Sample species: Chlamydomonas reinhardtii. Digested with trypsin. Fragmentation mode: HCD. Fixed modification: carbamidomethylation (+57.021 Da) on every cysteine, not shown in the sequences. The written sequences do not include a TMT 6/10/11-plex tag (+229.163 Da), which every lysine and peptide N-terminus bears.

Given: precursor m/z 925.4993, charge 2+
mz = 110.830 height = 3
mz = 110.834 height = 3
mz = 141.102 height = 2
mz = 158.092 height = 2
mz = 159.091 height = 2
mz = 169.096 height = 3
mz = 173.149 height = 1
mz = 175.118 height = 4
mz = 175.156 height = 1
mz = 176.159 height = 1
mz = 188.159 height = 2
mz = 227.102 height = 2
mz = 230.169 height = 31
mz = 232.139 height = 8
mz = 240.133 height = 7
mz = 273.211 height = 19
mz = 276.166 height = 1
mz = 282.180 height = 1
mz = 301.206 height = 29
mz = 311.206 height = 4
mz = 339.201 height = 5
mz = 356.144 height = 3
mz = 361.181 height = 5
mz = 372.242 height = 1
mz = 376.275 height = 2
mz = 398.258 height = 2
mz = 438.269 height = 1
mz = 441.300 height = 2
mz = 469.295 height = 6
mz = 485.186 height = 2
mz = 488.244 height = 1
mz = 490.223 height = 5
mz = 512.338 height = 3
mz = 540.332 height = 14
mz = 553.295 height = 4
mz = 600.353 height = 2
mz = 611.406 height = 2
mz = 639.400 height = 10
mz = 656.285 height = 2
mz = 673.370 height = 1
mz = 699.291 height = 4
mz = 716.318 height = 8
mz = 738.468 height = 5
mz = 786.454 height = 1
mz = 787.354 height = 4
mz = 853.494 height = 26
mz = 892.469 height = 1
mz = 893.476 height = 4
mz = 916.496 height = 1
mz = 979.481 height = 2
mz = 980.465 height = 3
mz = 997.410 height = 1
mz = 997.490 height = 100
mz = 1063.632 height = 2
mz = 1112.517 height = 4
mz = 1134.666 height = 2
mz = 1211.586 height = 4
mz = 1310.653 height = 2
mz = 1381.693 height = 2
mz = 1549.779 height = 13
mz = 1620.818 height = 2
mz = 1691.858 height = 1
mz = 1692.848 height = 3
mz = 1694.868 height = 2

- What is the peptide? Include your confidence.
  APAAVVDPLAPEEEGR
Assignment confidence: 0.99

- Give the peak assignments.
  PA-CO internal (141.102) | y1-NH3 (158.092) | PA internal (169.096) | y1 (175.118) | PE internal (227.102) | whole tag (230.169) | y2 (232.139) | PAA internal (240.133) | a1 (273.211) | PLA internal (282.180) | b1 (301.206) | PAAV internal (339.201) | PEE internal (356.144) | y3 (361.181) | b2 (398.258) | PAAVV internal (438.269) | a3 (441.300) | b3 (469.295) | PEEE internal (485.186) | y4 (490.223) | a4 (512.338) | b4 (540.332) | PAAVVD internal (553.295) | a5 (611.406) | b5 (639.400) | y6-NH3 (699.291) | y6 (716.318) | b6 (738.468) | y7 (787.354) | b7 (853.494) | y9-H2O (979.481) | y9-NH3 (980.465) | y9 (997.490) | b9 (1063.632) | y10 (1112.517) | b10 (1134.666) | y11 (1211.586) | y12 (1310.653) | y13 (1381.693) | y15 (1549.779)